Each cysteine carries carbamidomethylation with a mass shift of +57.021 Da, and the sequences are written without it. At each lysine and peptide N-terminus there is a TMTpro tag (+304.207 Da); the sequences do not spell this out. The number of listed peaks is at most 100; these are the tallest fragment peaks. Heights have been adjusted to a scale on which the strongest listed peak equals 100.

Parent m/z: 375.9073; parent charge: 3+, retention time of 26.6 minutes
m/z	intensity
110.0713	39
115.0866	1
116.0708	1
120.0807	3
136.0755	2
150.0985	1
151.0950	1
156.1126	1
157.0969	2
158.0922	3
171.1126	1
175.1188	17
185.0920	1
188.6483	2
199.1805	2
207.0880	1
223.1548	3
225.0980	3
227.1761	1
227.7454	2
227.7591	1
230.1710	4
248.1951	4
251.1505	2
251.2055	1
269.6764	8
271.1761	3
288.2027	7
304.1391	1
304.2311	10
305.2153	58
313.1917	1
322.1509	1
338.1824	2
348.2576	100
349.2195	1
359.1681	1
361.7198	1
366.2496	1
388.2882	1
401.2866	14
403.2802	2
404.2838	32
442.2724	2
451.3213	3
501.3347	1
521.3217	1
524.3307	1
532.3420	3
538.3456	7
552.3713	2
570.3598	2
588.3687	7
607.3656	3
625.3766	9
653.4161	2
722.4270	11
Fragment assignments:
mz,ion
110.0713,Imm-H
157.0969,int. PS-CO
158.0922,y1-NH3
175.1188,y1
185.0920,int. PS
199.1805,int. LL-CO
207.0880,int. SH-H2O
223.1548,int. HL-CO
225.0980,int. SH
227.1761,int. LL
251.1505,int. HL
269.6764,y4++
271.1761,y2-NH3
288.2027,y2
304.1391,int. PSH-H2O
305.2153,tag ion
313.1917,y5++
322.1509,int. PSH
338.1824,int. SHL
361.7198,y6++
401.2866,y3
404.2838,b1
501.3347,b2
521.3217,y4-NH3
538.3456,y4
570.3598,b3-H2O
588.3687,b3
607.3656,y5-H2O
625.3766,y5
722.4270,y6
Match: VPSHLLR
Match probability: 99%
PTMs: only the fixed ones
Calculated mass: 1124.6991 Da
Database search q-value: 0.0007
Neutral mass: 1124.700 Da

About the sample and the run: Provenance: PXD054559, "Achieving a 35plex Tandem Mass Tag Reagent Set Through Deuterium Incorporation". The sample under study is from Homo sapiens. Conditions of this sample: material: cells. Digestion: trypsin. The technique used to fragment the peptides was HCD.